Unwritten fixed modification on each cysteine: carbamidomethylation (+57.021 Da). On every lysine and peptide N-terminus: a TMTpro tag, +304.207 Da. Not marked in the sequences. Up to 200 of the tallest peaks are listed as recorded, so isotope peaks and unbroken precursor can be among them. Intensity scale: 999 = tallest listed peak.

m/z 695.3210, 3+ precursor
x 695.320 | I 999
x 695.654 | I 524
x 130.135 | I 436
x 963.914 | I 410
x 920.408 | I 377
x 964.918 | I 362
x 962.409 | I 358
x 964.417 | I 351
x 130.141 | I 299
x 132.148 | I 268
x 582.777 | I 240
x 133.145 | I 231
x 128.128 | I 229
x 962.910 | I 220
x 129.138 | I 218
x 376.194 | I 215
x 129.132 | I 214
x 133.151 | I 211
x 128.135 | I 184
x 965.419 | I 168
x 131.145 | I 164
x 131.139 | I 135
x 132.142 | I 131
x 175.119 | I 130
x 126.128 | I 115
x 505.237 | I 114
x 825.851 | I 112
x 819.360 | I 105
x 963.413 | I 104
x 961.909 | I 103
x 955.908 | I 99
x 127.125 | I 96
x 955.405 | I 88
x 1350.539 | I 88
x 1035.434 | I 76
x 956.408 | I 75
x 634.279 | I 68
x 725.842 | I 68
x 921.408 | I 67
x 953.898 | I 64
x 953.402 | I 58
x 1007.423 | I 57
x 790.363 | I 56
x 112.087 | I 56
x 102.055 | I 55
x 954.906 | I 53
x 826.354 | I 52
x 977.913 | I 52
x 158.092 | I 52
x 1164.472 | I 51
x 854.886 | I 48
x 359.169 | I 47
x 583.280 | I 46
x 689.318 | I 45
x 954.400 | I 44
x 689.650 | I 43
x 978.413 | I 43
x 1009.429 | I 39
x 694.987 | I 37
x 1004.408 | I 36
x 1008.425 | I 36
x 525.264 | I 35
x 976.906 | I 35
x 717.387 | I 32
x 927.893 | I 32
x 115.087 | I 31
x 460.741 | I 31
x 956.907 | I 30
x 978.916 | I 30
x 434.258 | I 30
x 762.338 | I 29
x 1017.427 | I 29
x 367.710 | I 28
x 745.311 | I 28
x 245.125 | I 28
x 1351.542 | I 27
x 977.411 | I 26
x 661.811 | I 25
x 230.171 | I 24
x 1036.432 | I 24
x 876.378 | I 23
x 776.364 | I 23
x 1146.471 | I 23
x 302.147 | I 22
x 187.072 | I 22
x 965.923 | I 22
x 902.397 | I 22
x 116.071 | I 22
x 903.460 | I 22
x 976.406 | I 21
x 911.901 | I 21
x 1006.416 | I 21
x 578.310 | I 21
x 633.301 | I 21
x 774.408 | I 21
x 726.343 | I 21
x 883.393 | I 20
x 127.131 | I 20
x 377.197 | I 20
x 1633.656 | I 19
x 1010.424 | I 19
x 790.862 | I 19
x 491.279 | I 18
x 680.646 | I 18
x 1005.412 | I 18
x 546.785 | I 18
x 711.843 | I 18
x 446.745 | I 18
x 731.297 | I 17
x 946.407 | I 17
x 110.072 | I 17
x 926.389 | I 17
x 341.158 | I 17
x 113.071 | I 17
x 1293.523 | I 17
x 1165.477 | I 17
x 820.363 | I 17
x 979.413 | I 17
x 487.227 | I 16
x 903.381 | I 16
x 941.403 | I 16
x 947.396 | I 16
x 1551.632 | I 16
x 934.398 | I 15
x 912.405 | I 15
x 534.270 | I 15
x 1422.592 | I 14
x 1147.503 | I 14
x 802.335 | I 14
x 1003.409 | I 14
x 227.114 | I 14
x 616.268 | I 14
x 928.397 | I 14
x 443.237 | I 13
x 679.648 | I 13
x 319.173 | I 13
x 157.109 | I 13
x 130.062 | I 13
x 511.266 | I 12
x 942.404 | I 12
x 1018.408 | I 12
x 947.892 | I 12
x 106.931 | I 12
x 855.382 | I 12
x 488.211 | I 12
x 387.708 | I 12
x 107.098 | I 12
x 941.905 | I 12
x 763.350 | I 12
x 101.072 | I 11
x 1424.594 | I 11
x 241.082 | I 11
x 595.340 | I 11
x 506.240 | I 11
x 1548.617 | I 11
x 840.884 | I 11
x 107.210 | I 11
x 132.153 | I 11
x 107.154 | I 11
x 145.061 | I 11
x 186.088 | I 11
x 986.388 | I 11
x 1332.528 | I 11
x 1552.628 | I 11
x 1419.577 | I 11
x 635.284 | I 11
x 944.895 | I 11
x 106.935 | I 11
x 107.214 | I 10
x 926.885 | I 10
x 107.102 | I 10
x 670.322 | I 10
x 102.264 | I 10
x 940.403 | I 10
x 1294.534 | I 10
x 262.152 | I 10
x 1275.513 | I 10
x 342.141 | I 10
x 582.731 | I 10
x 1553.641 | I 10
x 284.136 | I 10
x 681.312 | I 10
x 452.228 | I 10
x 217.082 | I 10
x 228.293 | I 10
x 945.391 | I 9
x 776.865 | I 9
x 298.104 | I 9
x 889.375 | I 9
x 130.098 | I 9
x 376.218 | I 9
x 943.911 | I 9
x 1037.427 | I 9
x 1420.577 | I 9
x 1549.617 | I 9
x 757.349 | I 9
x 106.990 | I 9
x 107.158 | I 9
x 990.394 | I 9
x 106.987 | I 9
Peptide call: EGSRGEEDTGQEEGGSR
Probability: 99%
Runners-up: none in contention
Modifications: only the fixed ones; Bonds covered: 16 of 16; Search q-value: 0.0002; Measured neutral mass: 2082.941 Da; Order not fixed by the main ion series: none
Fragment annotation: 101.072 immonium Q, 102.055 immonium E, 112.087 immonium R-NH3, 126.128 tag reporter, 127.125 tag reporter, 127.131 tag reporter, 128.128 tag reporter, 128.135 tag reporter, 129.132 tag reporter, 129.138 tag reporter, 130.135 tag reporter, 130.141 tag reporter, 131.139 tag reporter, 131.145 tag reporter, 132.142 tag reporter, 132.148 tag reporter, 132.153 tag reporter, 133.145 tag reporter, 133.151 tag reporter, 145.061 int(GS), 157.109 y1-H2O, 158.092 y1-NH3, 175.119 y1, 186.088 int(GQ), 187.072 int(GE), 217.082 int(DT), 245.125 y2-NH3, 262.152 y2, 302.147 y3-NH3, 319.173 y3, 359.169 y4-NH3, 367.710 b4²⁺, 376.194 y4, 377.197 y4 13C, 387.708 b5-NH3²⁺, 434.258 b1, 452.228 b6-NH3²⁺, 460.741 b6²⁺, 487.227 y5-H2O, 488.211 y5-NH3, 491.279 b2, 505.237 y5, 506.240 y5 13C, 525.264 b7²⁺, 578.310 b3, 582.777 b8²⁺, 583.280 b8²⁺ 13C, 616.268 y6-H2O, 633.301 b9²⁺, 634.279 y6, 635.284 y6 13C, 661.811 b10²⁺, 689.318 prec-H2O³⁺, 689.650 prec-H2O³⁺ 13C, 695.320 prec³⁺, 695.654 prec³⁺ 13C, 717.387 b4-NH3, 725.842 b11²⁺, 726.343 b11²⁺ 13C, 745.311 y7-NH3, 762.338 y7, 774.408 b5-NH3, 790.363 b12²⁺, 790.862 b12²⁺ 13C, 802.335 y8-NH3, 819.360 y8, 820.363 y8 13C, 825.851 y16²⁺, 826.354 y16²⁺ 13C, 854.886 b13²⁺, 855.382 b13²⁺ 13C, 883.393 b14²⁺, 902.397 y9-H2O, 903.381 y9-NH3, 911.901 b15²⁺, 912.405 b15²⁺ 13C, 920.408 y9, 921.408 y9 13C, 946.407 b16-H2O²⁺, 1017.427 y10-H2O, 1018.408 y10-NH3, 1035.434 y10, 1036.432 y10 13C, 1037.427 y10 13C2, 1146.471 y11-H2O, 1164.472 y11, 1165.477 y11 13C, 1275.513 y12-H2O, 1293.523 y12, 1294.534 y12 13C, 1332.528 y13-H2O, 1350.539 y13, 1351.542 y13 13C, 1633.656 y16-NH3

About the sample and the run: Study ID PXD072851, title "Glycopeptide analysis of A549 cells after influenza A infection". Cells lysed in strong lysis buffer, trypsin digestion, TMT labelling, glycopeptide enrichment with phenylboronic acid beads (glyco proteome), off-line pre-fractionation, nano-LC-MS/MS on Orbitrap (Q Exactive Plus / Exploris 480). Conditions of this sample: organism: Homo sapiens; influenza A virus; strain: A549; material: cells; fraction: F13. The sample was digested using trypsin. The technique used to fragment the peptides was HCD.